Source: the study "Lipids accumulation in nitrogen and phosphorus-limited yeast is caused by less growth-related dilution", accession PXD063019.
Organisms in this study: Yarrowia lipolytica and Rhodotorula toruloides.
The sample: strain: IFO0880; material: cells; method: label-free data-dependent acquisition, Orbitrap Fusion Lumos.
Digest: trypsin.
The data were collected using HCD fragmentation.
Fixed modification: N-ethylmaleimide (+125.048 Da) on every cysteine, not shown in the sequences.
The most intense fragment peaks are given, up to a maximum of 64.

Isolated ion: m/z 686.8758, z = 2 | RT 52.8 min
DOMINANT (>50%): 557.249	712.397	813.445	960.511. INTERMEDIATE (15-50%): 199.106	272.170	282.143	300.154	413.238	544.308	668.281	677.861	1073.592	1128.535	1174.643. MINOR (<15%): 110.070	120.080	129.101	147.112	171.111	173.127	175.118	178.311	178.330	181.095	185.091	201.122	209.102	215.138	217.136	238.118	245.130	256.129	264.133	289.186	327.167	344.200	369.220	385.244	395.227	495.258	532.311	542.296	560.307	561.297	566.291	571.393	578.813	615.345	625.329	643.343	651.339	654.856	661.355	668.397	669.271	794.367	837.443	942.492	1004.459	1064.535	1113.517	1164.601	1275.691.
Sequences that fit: {"PTTLFTPAPSAAAK": 0.99}
PTMs: none; Chemical formula: C63H101N15O19; Calculated mass: 1371.7398 Da; Share of listed intensity explained: 60%; Bonds covered: 10 of 13; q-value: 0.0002; From protein: Uncharacterized protein (FGENESH: predicted gene_5.228, A0A0K3CE23); Position in protein: 738-751; Species: Rhodotorula toruloides; Neutral mass: 1371.737 Da; Termini: one end was not made by the enzyme
Assigned peaks:
- imm F, 120.080
- y1-H2O, 129.101
- y1, 147.112
- a2, 171.111
- b2-H2O, 181.095
- internal PS, 185.091
- b2, 199.106
- y2-NH3, 201.122
- internal TL, 215.138
- internal APS-H2O, 238.118
- internal APS, 256.129
- b3-H2O, 282.143
- y3, 289.186
- b3, 300.154
- internal APSA, 327.167
- a4, 385.244
- b4-H2O, 395.227
- b4, 413.238
- internal PAPSAA, 495.258
- a5, 532.311
- b5-H2O, 542.296
- y6, 544.308
- b5, 560.307
- y7, 615.345
- b6-H2O, 643.343
- b6, 661.355
- y8, 712.397
- y9, 813.445
- y10, 960.511
- y11, 1073.592
- y12, 1174.643
- y13, 1275.691